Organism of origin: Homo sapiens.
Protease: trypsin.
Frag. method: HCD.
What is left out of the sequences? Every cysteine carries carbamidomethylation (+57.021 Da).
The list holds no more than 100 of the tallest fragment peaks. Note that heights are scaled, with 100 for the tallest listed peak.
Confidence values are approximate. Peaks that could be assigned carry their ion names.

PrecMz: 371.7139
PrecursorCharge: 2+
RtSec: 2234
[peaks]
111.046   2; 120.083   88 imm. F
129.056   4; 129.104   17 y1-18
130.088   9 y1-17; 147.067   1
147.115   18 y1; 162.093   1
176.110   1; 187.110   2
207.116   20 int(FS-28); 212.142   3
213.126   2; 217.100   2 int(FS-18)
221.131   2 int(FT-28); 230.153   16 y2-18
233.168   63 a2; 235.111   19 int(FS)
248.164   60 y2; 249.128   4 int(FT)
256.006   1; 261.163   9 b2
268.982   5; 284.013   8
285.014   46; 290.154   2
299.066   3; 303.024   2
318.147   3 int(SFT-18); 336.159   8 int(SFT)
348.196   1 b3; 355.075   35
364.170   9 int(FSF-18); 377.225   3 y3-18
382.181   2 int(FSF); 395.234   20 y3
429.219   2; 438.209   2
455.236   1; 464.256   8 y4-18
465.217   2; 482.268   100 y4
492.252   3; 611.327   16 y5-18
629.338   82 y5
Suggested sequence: LFSFTK
Conf.: 99%
Mods: none
Error: +9.6 ppm
Intensity explained: 82%
Backbone bonds with an ion: 5 of 5
Neutral mass: 741.413 Da